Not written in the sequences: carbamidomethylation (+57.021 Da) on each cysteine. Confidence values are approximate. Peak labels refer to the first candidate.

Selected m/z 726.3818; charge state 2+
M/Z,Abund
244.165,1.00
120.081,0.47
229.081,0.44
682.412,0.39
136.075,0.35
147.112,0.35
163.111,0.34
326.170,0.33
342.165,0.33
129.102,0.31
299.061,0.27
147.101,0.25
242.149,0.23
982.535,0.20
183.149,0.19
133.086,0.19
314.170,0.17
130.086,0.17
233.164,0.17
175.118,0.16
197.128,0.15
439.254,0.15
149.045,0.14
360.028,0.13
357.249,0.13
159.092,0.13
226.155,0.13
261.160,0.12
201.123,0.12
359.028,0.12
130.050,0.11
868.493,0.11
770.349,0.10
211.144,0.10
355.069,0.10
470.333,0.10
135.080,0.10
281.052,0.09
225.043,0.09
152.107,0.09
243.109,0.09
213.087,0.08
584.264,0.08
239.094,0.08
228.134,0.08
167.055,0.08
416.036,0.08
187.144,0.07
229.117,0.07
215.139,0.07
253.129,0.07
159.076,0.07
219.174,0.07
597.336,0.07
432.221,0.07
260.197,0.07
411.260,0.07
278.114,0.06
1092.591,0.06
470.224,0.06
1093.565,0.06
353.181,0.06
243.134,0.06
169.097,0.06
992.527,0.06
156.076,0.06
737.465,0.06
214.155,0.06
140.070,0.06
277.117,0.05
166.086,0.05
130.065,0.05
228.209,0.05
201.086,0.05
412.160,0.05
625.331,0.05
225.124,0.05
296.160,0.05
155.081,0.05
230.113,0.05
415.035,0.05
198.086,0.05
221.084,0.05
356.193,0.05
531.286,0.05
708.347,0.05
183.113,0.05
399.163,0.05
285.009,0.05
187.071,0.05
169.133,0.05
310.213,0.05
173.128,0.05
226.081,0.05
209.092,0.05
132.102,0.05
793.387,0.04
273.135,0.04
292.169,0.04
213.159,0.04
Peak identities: {"129.10": "y(1)-H2O", "130.09": "y(1)-NH3", "147.11": "y(1)", "159.09": "immonium W", "201.09": "a(2)", "226.16": "y(2)-H2O", "229.08": "b(2)", "244.17": "y(2)", "314.17": "a(3)", "326.17": "int. PDL", "342.17": "b(3)", "356.19": "int. LQN", "357.25": "y(3)", "399.16": "int. WPD", "439.25": "int. PDLL", "470.22": "b(4)", "470.33": "y(4)", "584.26": "b(5)", "682.41": "y(6)", "770.35": "b(6)", "868.49": "y(7)", "982.54": "y(8)", "1092.59": "y(9)-H2O", "1093.57": "y(9)-NH3"}
Candidates, best first:
  [Acetyl]-GELQNWPDLLPK, 0.90
Modifications: acetylation on the N-terminus
Calculated mass: 1450.7456 Da
Precursor mass error: +2.4 ppm
Share of listed intensity explained: 41%
Cleavages seen: 9 of 11
From protein: Transportin-1 (TNPO1, Q92973)
Residues: 129-140
Species: Homo sapiens
Observed mass: 1450.749 Da
Stretches of unproven order: G1-E2, P7-D8

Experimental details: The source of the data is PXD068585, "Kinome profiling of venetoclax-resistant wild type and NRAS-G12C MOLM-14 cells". This sample is of Homo sapiens origin. Sample details: strain: MOLM-14; material: cells; genotype: NRAS G12C; extract: multiplexed kinase inhibitor bead enrichment. The proteins had been digested by trypsin. Mass spectrometer: Q Exactive HF. Fragmentation method: HCD.